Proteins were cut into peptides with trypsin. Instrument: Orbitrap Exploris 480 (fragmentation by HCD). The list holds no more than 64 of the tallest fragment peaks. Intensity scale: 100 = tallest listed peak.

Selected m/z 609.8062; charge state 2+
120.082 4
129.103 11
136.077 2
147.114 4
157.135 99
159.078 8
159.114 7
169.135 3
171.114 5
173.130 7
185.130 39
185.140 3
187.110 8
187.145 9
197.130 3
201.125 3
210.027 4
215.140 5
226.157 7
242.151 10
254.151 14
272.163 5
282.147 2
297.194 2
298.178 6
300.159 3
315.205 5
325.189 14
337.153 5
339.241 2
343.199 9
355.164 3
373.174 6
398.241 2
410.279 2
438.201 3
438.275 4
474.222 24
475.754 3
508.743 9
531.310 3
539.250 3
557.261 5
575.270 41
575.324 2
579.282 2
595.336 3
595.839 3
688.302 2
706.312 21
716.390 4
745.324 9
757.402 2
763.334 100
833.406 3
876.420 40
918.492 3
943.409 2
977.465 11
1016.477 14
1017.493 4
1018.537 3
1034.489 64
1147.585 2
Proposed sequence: ALGTLGMTTN(-17.03)EK
Probability correct: 75%
Competing matches: anything else (25%)
Observed mass: 1217.598 Da
Peak assignments:
y7	763.334
a2	157.135
y10	1034.489
y5	575.270
y8	876.420
b2	185.130
y4	474.222
y6	706.312
b4-H2O	325.189
internal LGT-H2O	254.151
y10-H2O	1016.477
y1-H2O	129.103
y9	977.465
b3	242.151
internal TL-CO	187.145
b4	343.199
y10-H2O²⁺	508.743
y7-H2O	745.324
internal GT	159.078
y3	373.174
internal LG	171.114
y5-H2O	557.261
internal TL	215.140
a4	315.205
internal LGT	272.163
b5-H2O	438.275
y1	147.114
y3-H2O	355.164
internal TL-H2O	197.130
y6-H2O	688.302